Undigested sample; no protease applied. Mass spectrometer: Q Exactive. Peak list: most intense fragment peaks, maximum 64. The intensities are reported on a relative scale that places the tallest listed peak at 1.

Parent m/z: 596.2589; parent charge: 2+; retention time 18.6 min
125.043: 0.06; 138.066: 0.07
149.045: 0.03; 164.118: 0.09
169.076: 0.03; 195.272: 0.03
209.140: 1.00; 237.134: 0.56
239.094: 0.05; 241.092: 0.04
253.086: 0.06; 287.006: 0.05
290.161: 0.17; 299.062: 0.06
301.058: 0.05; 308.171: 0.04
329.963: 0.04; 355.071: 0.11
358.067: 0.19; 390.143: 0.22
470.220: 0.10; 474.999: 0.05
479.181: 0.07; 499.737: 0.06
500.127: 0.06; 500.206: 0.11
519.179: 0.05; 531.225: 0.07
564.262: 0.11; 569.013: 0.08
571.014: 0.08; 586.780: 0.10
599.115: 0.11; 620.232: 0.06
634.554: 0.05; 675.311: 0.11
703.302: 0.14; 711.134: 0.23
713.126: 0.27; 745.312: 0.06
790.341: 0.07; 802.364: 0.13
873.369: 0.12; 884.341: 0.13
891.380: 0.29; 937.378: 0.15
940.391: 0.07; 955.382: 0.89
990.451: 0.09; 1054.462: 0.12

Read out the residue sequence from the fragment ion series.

A precursor at m/z 596.2589 with charge 2+ means a neutral mass of 1190.503 Da.

The y series goes from the C-terminus, and its starting value is water plus a proton (19.018):
y2 253.086: +234.068 = a mass that would fit C + M, or M(+15.99) + S
y3 390.143: +137.057 = H
y4 519.179: +129.036 = E
y5 620.232: +101.053 = T
y7 884.341: +264.109 = a mass that would fit T + Y
y8 955.382: +71.041 = A
y9 1054.462: +99.080 = V
Final y -> MH+: 137.05 = H

From a start of one proton (1.007), the b ions read from the N-terminal end:
b2 237.134: +236.127 = a mass that would fit H + V
b3 308.171: +71.037 = A
b? 802.364: +494.193 = residues left unassigned
MH+ minus water minus the last b ion: 371.14 = residues left unassigned

Combined: HVA{264.109}TEH{234.068}. These steps give only the mass of each gap.

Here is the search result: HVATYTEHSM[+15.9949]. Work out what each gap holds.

The gap of 264.109 is TY, calculated 264.111.
The gap of 234.068 is SM[+15.9949], calculated 234.067.
The whole peptide comes to 1190.503 Da, against 1190.503 measured.

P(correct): 99%
Interpreted peaks:
| m/z | ion |
|---|---|
| 209.140 | a2 |
| 237.134 | b2 |
| 253.086 | y2 |
| 290.161 | b3-H2O |
| 308.171 | b3 |
| 390.143 | y3 |
| 470.220 | b8++ |
| 519.179 | y4 |
| 564.262 | p-CH4SO++ |
| 620.232 | y5 |
| 802.364 | b7 |
| 884.341 | y7 |
| 891.380 | y8-CH4SO |
| 937.378 | y8-H2O |
| 955.382 | y8 |
| 990.451 | y9-CH4SO |
| 1054.462 | y9 |